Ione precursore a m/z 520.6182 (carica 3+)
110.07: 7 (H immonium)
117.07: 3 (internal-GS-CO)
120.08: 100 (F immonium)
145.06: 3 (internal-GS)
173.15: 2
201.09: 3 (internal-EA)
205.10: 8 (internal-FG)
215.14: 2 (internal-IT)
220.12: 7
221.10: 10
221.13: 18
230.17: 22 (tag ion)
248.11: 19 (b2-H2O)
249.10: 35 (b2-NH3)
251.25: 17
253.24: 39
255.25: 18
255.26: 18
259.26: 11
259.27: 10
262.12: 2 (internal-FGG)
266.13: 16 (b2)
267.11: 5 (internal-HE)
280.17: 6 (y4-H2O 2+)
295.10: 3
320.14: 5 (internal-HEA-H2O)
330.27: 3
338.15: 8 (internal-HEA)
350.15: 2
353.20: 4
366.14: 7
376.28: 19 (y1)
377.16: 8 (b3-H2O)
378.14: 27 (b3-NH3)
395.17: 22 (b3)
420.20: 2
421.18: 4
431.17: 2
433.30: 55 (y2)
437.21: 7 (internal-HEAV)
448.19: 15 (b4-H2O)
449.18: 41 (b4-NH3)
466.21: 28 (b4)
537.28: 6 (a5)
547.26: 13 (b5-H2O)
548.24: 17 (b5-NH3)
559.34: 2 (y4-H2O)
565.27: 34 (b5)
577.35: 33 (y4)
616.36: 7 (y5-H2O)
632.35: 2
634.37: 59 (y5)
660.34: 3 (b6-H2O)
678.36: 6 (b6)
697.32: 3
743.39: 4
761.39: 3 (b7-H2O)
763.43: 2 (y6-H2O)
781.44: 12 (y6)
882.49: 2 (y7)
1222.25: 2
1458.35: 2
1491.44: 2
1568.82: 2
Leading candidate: QHEAVITFGGSGK[TMT6plex] - very high
Mods: a TMT 6/10/11-plex tag on K13; Chemical formula: C66[13C]4H111N18[15N]O21; Calculated mass: 1558.8306 Da; Error: +1.4 ppm; Bond coverage: 10 of 12; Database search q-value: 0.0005; Source protein: VWFD domain-containing protein (MGAL_10B092382A, A0A8B6HNF8); Location: 1121-1133; Organism: Mytilus galloprovincialis; Measured neutral mass: 1558.833 Da; Order not fixed by the main ion series: Q1-H2, G10-S11

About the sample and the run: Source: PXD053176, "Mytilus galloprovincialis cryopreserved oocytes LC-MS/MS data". Species sampled: Mytilus galloprovincialis. Cleaved with trypsin. Analysis was carried out on LTQ Orbitrap Elite.